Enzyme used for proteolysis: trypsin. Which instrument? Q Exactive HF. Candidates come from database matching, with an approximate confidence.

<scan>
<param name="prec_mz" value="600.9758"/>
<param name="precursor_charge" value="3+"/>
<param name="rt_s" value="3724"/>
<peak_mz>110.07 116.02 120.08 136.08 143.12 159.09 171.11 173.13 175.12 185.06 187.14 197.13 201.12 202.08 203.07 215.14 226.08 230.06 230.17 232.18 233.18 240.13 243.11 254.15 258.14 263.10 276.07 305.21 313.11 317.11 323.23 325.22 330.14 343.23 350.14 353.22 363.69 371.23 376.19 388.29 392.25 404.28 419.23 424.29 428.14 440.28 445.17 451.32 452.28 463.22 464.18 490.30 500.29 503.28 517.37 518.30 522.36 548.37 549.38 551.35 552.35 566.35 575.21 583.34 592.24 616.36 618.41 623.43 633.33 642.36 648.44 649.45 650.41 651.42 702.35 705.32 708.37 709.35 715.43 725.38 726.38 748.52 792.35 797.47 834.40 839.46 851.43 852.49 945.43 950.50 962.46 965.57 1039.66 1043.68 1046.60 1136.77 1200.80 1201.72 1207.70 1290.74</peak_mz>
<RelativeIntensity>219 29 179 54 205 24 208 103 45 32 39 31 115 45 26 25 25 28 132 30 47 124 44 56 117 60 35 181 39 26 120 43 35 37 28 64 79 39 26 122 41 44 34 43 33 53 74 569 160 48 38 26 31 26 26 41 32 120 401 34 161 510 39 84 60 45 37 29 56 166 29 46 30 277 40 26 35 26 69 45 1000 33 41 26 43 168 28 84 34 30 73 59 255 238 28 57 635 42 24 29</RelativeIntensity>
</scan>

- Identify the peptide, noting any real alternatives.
  VASLFDSNQIC[Carbamidomethyl]DK[TMTpro]
ID confidence: 0.99

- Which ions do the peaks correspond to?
  451.32 -> y1, 566.35 -> y2, 726.38 -> y3, 363.69 -> y3^2, 839.46 -> y4, 851.43 -> y12^2, 171.11 -> b2, 258.14 -> b3, 371.23 -> b4, 518.30 -> b5, 633.33 -> b6, 834.40 -> b8, 962.46 -> b9, 708.37 -> y3-H2O, 709.35 -> y3-NH3, 950.50 -> y5-NH3, 240.13 -> b3-H2O, 353.22 -> b4-H2O, 500.29 -> b5-H2O, 702.35 -> b7-H2O, 945.43 -> b9-NH3, 143.12 -> a2, 343.23 -> a4, 490.30 -> a5, 317.11 -> DSN internal, 330.14 -> SNQ internal, 350.14 -> FDS internal, 376.19 -> LFD internal, 419.23 -> ASLF internal, 445.17 -> DSNQ internal, 463.22 -> SLFD internal, 464.18 -> FDSN internal, 120.08 -> immonium F, 305.21 -> whole tag